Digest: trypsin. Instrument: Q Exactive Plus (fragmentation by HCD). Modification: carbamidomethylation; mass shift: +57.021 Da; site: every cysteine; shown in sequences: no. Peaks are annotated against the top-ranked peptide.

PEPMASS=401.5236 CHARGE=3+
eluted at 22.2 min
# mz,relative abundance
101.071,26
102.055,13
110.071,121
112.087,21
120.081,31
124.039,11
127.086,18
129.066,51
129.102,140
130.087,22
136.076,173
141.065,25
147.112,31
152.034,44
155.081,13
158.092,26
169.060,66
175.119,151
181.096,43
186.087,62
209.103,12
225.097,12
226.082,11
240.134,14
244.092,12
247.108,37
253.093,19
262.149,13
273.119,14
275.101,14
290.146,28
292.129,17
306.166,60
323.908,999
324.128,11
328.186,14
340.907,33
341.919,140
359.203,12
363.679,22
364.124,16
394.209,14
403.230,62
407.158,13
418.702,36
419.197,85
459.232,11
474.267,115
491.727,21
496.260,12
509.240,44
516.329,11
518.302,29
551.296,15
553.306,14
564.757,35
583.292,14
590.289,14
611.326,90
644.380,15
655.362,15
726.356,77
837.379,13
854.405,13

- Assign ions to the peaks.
  175.119: y1, 290.146: y2, 403.230: y3, 474.267: y4, 611.326: y5, 306.166: y5²⁺, 726.356: y6, 363.679: y6²⁺, 854.405: y7, 509.240: y8²⁺, 186.087: b2, 273.119: y2-NH3, 837.379: y7-NH3, 418.702: y7-H2O²⁺, 419.197: y7-NH3²⁺, 564.757: y9-NH3²⁺, 169.060: b2-NH3, 158.092: a2, 324.128: DHA internal, 407.158: YQD internal, 101.071: Q immonium, 110.071: H immonium, 112.087: R-NH3 immonium, 136.076: Y immonium

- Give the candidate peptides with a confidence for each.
  GQYQDHAIDR, firm

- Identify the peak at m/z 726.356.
  m/z 726.356 is y6: the last 6 residues (DHAIDR), charge 1+.

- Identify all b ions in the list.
  b2.

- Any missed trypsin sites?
  No missed cleavages.